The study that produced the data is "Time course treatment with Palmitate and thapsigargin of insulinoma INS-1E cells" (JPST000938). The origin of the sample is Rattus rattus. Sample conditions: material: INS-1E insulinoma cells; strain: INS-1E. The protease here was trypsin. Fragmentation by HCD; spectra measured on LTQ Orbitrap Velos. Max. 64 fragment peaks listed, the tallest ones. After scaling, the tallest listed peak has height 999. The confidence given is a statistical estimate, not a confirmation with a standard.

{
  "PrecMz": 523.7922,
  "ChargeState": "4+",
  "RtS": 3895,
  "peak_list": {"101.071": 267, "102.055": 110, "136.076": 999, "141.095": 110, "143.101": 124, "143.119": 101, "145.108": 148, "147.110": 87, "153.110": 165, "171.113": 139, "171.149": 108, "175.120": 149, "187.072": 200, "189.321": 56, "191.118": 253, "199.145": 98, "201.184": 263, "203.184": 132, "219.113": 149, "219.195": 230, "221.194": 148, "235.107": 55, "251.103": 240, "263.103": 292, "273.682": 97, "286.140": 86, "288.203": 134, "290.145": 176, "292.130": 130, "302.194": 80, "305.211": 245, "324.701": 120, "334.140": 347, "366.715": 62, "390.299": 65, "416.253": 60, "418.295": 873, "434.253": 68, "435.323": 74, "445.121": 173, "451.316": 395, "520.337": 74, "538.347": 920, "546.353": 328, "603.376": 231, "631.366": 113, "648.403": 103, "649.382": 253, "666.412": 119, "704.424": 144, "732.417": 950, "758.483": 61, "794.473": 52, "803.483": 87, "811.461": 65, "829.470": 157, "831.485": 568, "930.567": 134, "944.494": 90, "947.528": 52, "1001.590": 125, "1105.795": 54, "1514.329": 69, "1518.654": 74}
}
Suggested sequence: [iTRAQ8plex]-LQGEVVAFDYQSK[iTRAQ8plex], 99%
PTMs: an iTRAQ 8-plex tag on the N-terminus and an iTRAQ 8-plex tag on K13 | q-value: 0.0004 | Measured neutral mass: 2091.140 Da | Stretches of unproven order: V6-A7
Matched peaks: imm(Y) at 136.076 | b4 at 732.417 | y2 at 538.347 | b1 at 418.295 | b5 at 831.485 | y1 at 451.316 | internal AFD at 334.140 | b2 at 546.353 | internal FD at 263.103 | imm(Q) at 101.071 | internal AF-CO at 191.118 | y3-NH3 at 649.382 | intact tag at 305.211 | b3 at 603.376 | internal GE at 187.072 | y4 at 829.470 | internal AF at 219.113 | a4 at 704.424 | internal VA at 171.113 | internal YQ at 292.130 | b7 at 1001.590 | y3-H2O²⁺ at 324.701 | y3 at 666.412 | imm(E) at 102.055 | internal VV-CO at 171.149 | y3-H2O at 648.403 | internal VA-CO at 143.119 | internal VV at 199.145 | y5 at 944.494 | a5 at 803.483 | internal GEV at 286.140 | y2-H2O at 520.337 | a1 at 390.299 | y4-H2O at 811.461 | internal FD-CO at 235.107